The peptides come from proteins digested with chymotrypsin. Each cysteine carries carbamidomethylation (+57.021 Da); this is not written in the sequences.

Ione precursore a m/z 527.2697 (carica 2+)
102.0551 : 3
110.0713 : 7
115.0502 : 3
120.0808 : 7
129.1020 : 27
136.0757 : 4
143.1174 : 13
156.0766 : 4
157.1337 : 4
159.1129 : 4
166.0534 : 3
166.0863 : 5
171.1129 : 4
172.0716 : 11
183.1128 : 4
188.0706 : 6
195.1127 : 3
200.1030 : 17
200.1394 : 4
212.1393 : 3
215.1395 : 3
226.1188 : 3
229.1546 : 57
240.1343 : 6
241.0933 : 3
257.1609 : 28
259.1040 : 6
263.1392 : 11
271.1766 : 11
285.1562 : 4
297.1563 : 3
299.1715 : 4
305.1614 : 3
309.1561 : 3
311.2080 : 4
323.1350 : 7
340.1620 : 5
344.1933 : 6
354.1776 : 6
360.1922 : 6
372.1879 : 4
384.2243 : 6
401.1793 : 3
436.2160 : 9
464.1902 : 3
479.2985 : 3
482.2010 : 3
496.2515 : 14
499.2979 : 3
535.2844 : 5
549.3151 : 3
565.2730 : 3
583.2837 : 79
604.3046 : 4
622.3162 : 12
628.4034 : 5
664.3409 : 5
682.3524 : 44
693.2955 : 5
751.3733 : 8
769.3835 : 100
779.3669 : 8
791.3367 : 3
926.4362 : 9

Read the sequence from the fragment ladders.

A precursor at m/z 527.2697 with charge 2+ means a neutral mass of 1052.525 Da.

y series, reading in from the C-terminus, initial value water plus a proton (19.018):
y1 166.0863: +147.0685 = F
y? 496.2515: +330.1652 = a gap of unknown composition
y? 583.2837: +87.0322 = S
y? 682.3524: +99.0687 = V
y? 769.3835: +87.0311 = S
Remaining mass between the last y ion and MH+: 284.15 = a gap that fits Q + R (order open)

b series, N-terminal residue first, counted from a proton (1.007):
b? 115.0502: +114.0429 = a mass that would fit N, or G + G
b? 172.0716: +57.0214 = G
b? 285.1562: +113.0846 = L/I
b? 372.1879: +87.0317 = S

That gives <114.0429>GLSVS<330.1652>F; these steps do not settle the rest. Each L may be isoleucine.

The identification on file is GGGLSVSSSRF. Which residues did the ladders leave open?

114.0429: GG, 114.043 by calculation
330.1652: SSR, 330.165 by calculation
The peptide's calculated mass is 1052.525 Da.

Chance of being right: 95%
Close rivals: GGGLSVSSRFS, 5%
Assignments for the leading candidate:
115.0502: b2
120.0808: imm F
143.1174: internal-GL-CO
166.0863: y1
171.1129: internal-GL
172.0716: b3
257.1609: a4
285.1562: b4
305.1614: y2-NH3
344.1933: a5
354.1776: b5-H2O
372.1879: b5
436.2160: b10-NH3 2+
496.2515: y4
565.2730: y5-H2O
583.2837: y5
664.3409: y6-H2O
682.3524: y6
751.3733: y7-H2O
769.3835: y7